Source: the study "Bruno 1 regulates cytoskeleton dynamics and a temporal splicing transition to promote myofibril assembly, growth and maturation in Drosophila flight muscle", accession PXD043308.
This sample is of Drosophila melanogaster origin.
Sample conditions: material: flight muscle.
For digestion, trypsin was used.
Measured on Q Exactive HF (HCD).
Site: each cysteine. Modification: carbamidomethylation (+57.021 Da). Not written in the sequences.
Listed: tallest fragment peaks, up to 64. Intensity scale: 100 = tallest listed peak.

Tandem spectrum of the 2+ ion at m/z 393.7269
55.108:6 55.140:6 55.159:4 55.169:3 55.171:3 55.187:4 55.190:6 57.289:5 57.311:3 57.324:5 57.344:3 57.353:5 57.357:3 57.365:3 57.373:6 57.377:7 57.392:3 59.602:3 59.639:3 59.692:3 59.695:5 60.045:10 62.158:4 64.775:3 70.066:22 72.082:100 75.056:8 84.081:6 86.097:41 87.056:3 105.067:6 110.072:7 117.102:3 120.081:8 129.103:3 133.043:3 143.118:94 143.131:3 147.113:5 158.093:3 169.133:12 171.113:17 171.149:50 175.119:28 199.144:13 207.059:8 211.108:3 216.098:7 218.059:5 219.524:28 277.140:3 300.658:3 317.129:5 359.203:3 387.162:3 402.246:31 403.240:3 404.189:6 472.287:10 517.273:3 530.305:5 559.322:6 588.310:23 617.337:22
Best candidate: VVAINDR 0.90
Monoisotopic mass: 785.4396 Da; Precursor mass error: -0.4 ppm; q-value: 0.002; Precursor neutral mass: 785.439 Da; Order not fixed by the main ion series: N5-D6
Annotated peaks:
mz,ion
72.082,imm(V)
86.097,imm(L/I)
87.056,imm(N)
158.093,y1-NH3
171.149,a2
175.119,y1
199.144,b2
387.162,y3-NH3
404.189,y3
517.273,y4
588.310,y5